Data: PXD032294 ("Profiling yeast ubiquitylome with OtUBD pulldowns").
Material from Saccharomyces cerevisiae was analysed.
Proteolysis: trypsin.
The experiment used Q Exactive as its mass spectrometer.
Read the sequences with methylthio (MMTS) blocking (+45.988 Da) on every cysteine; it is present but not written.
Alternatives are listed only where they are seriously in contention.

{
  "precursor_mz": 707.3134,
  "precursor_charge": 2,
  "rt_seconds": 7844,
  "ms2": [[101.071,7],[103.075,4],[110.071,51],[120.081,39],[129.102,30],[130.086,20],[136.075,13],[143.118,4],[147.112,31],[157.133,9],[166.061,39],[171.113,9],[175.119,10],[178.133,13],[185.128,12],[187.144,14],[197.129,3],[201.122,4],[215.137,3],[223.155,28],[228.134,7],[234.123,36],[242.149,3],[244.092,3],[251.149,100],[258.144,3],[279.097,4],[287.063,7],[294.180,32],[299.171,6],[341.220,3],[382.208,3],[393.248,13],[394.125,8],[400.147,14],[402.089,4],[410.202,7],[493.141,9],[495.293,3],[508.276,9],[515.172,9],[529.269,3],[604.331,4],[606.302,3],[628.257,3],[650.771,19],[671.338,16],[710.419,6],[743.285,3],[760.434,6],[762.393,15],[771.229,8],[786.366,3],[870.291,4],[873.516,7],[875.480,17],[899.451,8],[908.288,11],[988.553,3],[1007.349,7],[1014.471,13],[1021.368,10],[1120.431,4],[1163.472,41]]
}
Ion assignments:
147.112 → y(1)
294.180 → y(2)
393.248 → y(3)
508.276 → y(4)
671.338 → y(5)
786.366 → y(6)
899.451 → y(7)
1014.471 → y(8)
1163.472 → y(9)
650.771 → y(10) 2+
251.149 → b(2)
400.147 → b(3)
515.172 → b(4)
628.257 → b(5)
743.285 → b(6)
1021.368 → b(8)
1120.431 → b(9)
129.102 → y(1)-H2O
130.086 → y(1)-NH3
223.155 → a(2)
279.097 → int DY
287.063 → int HC
394.125 → int DYD
402.089 → int HCD
493.141 → int CDID
110.071 → imm. H
120.081 → imm. F
136.075 → imm. Y
Candidates:
#1 LHCDIDYDVFK [near certain]
Error: +1.3 ppm | Matched intensity: 64% | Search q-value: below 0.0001 | Observed mass: 1412.612 Da | Stretches of unproven order: none